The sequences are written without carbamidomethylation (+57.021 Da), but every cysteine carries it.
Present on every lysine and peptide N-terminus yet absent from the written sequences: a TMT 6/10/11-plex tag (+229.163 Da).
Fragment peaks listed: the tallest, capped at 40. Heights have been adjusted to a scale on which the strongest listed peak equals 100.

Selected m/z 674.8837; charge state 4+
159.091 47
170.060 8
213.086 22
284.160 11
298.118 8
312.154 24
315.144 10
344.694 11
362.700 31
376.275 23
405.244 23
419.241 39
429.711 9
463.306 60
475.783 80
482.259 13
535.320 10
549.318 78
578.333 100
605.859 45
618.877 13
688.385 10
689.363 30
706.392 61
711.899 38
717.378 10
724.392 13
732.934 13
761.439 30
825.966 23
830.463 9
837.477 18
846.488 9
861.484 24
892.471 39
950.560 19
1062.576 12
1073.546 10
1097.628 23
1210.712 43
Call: AHTGAGILFLPDVIGIWQN[Deamidated]SK
Estimated probability: 0.99
Molecular formula: C120[13C]8H200N28[15N]2O33; Precursor mass error: -1.7 ppm; Explained intensity: 84%; Source protein: Putative cytoplasm protein (CTHT_0039900, G0S8P8); Location: 42-62; Organism: Chaetomium thermophilum; Measured neutral mass: 2695.506 Da; Residues whose order the peaks leave open: A1-G6, P11-D12
What each peak is: 376.275 y1, 463.306 y2, 578.333 y3, 706.392 y4, 892.471 y5, 1062.576 y7, 724.392 b6, 362.700 b6 2+, 837.477 b7, 419.241 b7 2+, 950.560 b8, 475.783 b8 2+, 1097.628 b9, 549.318 b9 2+, 1210.712 b10, 605.859 b10 2+, 711.899 b12 2+, 761.439 b13 2+, 846.488 b15 2+, 688.385 y4-H2O, 689.363 y4-NH3, 344.694 y4-H2O 2+, 213.086 int PD, 312.154 int PDV, 315.144 int WQ, 482.259 int PDVIG, 159.091 imm. W

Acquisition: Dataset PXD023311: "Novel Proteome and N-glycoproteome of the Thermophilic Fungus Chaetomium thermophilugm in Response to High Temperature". The sample material stems from Thermochaetoides thermophila. Experimental condition: strain: CGMCC 3.17990; material: mycelium; medium: CCM medium; time: 3 days growth; temperature: 30, 50 and 55 °C mixed in one TMT set; fraction: 1. Protein digestion was performed with trypsin. Acquisition details: instrument Q Exactive Plus, fragmentation HCD.